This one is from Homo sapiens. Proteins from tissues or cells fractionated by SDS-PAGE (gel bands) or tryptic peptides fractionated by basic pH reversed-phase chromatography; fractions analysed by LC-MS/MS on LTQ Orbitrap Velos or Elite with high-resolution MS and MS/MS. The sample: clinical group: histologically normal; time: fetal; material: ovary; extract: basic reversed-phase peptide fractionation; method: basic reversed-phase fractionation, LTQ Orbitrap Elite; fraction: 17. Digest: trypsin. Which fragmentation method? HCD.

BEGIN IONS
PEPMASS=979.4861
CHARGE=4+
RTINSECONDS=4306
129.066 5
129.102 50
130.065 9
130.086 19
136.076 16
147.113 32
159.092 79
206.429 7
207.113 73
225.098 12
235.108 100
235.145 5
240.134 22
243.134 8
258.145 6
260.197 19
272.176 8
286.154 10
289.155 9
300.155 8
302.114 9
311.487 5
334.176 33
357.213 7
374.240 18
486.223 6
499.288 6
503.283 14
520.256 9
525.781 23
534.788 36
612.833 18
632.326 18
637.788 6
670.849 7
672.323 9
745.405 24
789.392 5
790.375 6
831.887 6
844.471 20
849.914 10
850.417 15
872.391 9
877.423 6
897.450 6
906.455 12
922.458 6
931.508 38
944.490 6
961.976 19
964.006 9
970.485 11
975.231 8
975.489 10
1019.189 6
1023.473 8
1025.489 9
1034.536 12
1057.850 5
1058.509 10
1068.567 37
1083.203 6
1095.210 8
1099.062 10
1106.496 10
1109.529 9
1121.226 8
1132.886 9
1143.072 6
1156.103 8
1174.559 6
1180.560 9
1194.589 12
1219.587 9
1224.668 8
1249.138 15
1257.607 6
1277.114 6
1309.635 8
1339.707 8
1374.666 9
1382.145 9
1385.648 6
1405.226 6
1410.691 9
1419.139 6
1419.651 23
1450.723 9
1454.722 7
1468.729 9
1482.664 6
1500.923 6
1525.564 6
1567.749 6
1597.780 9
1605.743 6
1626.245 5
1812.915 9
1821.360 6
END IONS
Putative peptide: AYVWDNNKDLAEWLEKQLTEEDGVHSVIEENIK
Match confidence: 0.99
Other contenders: none found
Modifications: none; Molecular formula: C174H264N44O59; Error: +3.6 ppm; Bonds covered: 27 of 32; From protein: Acetyl-CoA carboxylase 1 (ACACA, Q13085)
Peaks accounted for: 129.102 is y(1)-H2O | 130.086 is y(1)-NH3 | 136.076 is immonium Y | 147.113 is y(1) | 159.092 is immonium W | 207.113 is a(2) | 225.098 is internal-HS | 235.108 is b(2) | 240.134 is internal-EK-H2O | 243.134 is internal-LE | 258.145 is internal-EK | 260.197 is y(2) | 286.154 is internal-VW | 300.155 is internal-DLA | 302.114 is internal-WD | 334.176 is b(3) | 357.213 is y(3)-NH3 | 374.240 is y(3) | 486.223 is internal-IEEN | 499.288 is internal-LEKQ | 503.283 is y(4) | 520.256 is b(4) | 525.781 is y(9)-H2O 2+ | 534.788 is y(9) 2+ | 612.833 is y(11) 2+ | 632.326 is y(5) | 745.405 is y(6) | 790.375 is y(14)-H2O 2+ | 844.471 is y(7) | 849.914 is y(15) 2+ | 850.417 is y(15) 2+ isotope | 897.450 is y(16)-H2O 2+ | 906.455 is y(16) 2+ | 931.508 is y(8) | 961.976 is y(17)-NH3 2+ | 970.485 is y(17) 2+ | 975.231 is precursor-NH3 4+ | 975.489 is y(25) 3+ | 1034.536 is y(18) 2+ | 1068.567 is y(9) | 1095.210 is b(28) 3+ | 1099.062 is y(19) 2+ | 1106.496 is b(9) | 1194.589 is y(30) 3+ | 1219.587 is b(10) | 1224.668 is y(11) | 1339.707 is y(12) | 1374.666 is b(23) 2+ | 1405.226 is y(24) 2+ | 1419.651 is b(12) | 1450.723 is y(13)-H2O | 1468.729 is y(13) | 1597.780 is y(14) | 1605.743 is b(13)